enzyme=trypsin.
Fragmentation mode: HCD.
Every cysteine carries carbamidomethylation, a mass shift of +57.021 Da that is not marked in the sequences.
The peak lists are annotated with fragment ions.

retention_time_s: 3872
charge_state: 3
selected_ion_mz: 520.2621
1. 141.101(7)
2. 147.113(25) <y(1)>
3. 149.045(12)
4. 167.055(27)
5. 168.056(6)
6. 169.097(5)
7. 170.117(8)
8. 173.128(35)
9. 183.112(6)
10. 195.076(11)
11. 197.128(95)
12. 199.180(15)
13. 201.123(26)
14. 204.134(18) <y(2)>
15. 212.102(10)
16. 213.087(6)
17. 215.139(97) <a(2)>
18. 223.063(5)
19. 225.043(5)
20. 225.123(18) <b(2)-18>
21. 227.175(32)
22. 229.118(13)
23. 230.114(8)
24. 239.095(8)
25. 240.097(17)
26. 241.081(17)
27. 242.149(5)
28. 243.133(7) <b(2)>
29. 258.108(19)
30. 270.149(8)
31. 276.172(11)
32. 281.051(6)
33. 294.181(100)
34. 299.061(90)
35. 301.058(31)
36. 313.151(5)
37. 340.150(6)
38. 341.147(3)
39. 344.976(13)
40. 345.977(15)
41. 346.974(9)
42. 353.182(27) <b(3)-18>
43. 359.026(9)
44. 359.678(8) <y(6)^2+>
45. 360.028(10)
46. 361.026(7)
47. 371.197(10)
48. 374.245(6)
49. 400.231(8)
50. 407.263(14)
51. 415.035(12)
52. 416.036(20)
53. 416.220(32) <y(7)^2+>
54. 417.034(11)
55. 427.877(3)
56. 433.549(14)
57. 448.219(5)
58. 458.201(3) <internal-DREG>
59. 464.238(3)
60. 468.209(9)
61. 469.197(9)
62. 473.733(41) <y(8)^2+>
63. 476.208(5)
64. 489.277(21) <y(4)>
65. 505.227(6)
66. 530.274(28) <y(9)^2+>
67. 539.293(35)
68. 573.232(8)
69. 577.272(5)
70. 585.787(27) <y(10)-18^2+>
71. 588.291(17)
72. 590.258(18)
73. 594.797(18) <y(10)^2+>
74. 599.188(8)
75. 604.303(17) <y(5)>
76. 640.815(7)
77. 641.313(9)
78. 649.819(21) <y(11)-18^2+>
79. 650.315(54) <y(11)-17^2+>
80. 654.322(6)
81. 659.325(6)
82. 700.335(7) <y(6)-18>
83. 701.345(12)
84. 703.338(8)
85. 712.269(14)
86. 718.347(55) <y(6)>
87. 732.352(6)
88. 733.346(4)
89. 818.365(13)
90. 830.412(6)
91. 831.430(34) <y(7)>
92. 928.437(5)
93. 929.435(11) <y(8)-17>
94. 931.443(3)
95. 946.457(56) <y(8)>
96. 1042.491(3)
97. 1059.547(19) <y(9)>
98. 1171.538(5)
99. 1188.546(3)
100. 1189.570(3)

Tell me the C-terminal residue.
That is lysine (K).

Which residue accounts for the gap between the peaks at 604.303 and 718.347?
The distance between the peaks is 114.044, which fits the residue mass of asparagine (N), 114.043.

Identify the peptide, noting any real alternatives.
EIQEIDLNDREGK
Confidence: 0.99

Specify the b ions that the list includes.
b2.

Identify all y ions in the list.
y1, y2, y4, y5, y6, y7, y8, y9 and y10.

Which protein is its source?
Uncharacterized protein (Bd1184, Q6MNQ6, Bdellovibrio bacteriovorus), residues 164 to 176.

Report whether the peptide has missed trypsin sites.
Missed sites: 1, after R10.